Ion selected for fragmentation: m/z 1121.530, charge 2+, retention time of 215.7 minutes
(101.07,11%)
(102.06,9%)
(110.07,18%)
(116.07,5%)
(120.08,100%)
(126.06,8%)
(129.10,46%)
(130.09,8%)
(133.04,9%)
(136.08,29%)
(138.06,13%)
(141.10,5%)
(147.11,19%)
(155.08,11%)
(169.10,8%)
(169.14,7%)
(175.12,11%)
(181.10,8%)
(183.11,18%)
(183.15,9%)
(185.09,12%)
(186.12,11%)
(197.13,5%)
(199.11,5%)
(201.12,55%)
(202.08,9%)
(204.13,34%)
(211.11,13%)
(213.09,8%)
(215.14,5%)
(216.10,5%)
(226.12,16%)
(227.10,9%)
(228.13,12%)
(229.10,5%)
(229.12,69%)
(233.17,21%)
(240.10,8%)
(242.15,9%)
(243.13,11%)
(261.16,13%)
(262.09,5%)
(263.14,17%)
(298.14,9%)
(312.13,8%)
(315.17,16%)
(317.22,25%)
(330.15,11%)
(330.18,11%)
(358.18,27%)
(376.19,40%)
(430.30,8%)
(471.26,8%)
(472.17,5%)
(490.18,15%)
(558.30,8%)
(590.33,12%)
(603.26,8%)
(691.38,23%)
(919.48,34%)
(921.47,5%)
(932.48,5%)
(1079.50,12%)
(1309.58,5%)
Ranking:
1. EVFLSNLEETC[Carbamidomethyl]PMTC[Carbamidomethyl]ILGK as its M+1 isotope | uncertain
2. EVFLSN[Deamidated]LEETC[Carbamidomethyl]PMTC[Carbamidomethyl]ILGK | uncertain
Either deamidation, or the instrument picked a heavier isotope.
Precursor neutral mass: 2241.045 Da (M+1 peak)
Fragment matches under the best match: a1 (102.06), imm. F (120.08), y1-H2O (129.10), y1-NH3 (130.09), imm. C(cam) (133.04), y1 (147.11), y2-H2O (186.12), a2 (201.12), internal-SN (202.08), y2 (204.13), b2-H2O (211.11), internal-LE-CO (215.14), internal-NL (228.13), b2 (229.12), internal-FL-CO (233.17), internal-LE (243.13), internal-FL (261.16), internal-TC[Carbamidomethyl] (262.09), internal-LSN (315.17), y3 (317.22), internal-PMT (330.15), b3-H2O (358.18), b3 (376.19), y4 (430.30), b4-H2O (471.26), internal-TC[Carbamidomethyl]PM (490.18), b5-H2O (558.30), y5 (590.33), y6 (691.38), y8 (919.48), b8 (932.48)

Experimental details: The sample was sourced from Homo sapiens. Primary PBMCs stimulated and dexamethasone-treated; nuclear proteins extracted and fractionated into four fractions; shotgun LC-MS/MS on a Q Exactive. Recorded for this sample: material: peripheral blood mononuclear cells; treatment: inflammatory stimulation plus dexamethasone; extract: nuclear proteins; method: Q Exactive LC-MS/MS. Digestion: trypsin. For these spectra the fragmentation method was HCD.